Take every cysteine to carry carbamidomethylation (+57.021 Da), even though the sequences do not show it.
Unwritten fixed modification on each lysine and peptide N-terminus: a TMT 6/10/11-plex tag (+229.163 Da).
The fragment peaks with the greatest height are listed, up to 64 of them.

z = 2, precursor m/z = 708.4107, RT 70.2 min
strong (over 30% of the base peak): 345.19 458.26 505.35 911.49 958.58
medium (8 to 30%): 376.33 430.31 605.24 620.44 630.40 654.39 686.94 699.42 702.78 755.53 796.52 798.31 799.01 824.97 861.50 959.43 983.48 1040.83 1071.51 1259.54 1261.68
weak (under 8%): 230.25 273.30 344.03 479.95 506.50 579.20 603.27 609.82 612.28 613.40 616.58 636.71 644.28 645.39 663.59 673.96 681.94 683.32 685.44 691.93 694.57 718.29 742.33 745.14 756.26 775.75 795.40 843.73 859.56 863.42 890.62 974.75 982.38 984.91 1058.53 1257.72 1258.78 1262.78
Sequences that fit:
1. DLPGALDEK, 99%
Mods: only the fixed ones | Formula: C57[13C]8H108N12[15N]2O20 | Calculated mass: 1414.8073 Da | Explained intensity: 58% | Backbone bonds with an ion: 8 of 8 | Protein's organism: Homo sapiens | Order not shown by the fragments: none
Identified fragments: 376.33 (y1), 505.35 (y2), 620.44 (y3), 861.50 (y6), 958.58 (y7), 479.95 (y7^2), 1071.51 (y8), 345.19 (b1), 458.26 (b2), 612.28 (b4), 683.32 (b5), 796.52 (b6), 911.49 (b7), 603.27 (y3-NH3), 430.31 (a2), 699.42 (p-H2O^2), 506.50 (y2 isotope), 959.43 (y7 isotope)

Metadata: The sample was sourced from Homo sapiens. Sample conditions: fraction: 17. Digestion of the proteins employed trypsin. Spectra were recorded on Orbitrap Fusion Lumos using CID fragmentation. MS2 resolution: low (0.5 m/z tolerance).